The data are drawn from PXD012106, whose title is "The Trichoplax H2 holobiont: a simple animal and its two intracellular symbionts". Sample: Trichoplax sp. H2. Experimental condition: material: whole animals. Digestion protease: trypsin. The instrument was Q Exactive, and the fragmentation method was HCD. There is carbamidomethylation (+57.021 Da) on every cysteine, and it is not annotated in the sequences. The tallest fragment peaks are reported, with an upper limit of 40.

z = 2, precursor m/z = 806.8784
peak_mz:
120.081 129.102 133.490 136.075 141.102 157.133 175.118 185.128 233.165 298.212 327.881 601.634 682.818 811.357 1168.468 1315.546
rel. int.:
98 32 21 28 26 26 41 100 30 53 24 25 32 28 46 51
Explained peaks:
y10	1168.47
y11 +F	1315.55
b2 +AL	185.13
b3 +L	298.21
y1-H2O	129.10
a2	157.13
imm(F)	120.08
Suggested sequence: ALLFNENEDTDGFK
Reliability: 90%
Also possible: n/a
Modifications: none
Calculated monoisotopic mass: 1611.7417 Da
Precursor error: +0.4 ppm
Share of listed intensity explained: 61%
Observed mass: 1611.742 Da